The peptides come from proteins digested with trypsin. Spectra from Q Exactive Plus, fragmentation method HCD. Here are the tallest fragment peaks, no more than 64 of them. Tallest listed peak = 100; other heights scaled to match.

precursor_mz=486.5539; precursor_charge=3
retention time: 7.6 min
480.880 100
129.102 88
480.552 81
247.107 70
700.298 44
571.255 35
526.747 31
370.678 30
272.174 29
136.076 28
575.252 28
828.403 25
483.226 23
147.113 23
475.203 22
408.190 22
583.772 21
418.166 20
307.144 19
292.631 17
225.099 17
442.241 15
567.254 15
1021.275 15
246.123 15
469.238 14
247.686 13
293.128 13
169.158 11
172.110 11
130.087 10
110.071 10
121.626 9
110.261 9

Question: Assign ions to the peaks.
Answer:
m/z 147.113: y1
m/z 307.144: y2
m/z 408.190: y3
m/z 571.255: y4
m/z 700.298: y5
m/z 828.403: y6
m/z 483.226: y7++
m/z 526.747: y8++
m/z 583.772: y9++
m/z 129.102: y1-H2O
m/z 130.087: y1-NH3
m/z 575.252: y9-NH3++
m/z 370.678: b6-H2O++
m/z 567.254: b9-H2O++
m/z 480.552: prec-H2O+++
m/z 480.880: prec-NH3+++
m/z 225.099: internal SH
m/z 110.071: Imm-H
m/z 136.076: Imm-Y

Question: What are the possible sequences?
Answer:
1. QYNSHKEYTC[Carbamidomethyl]K 0.99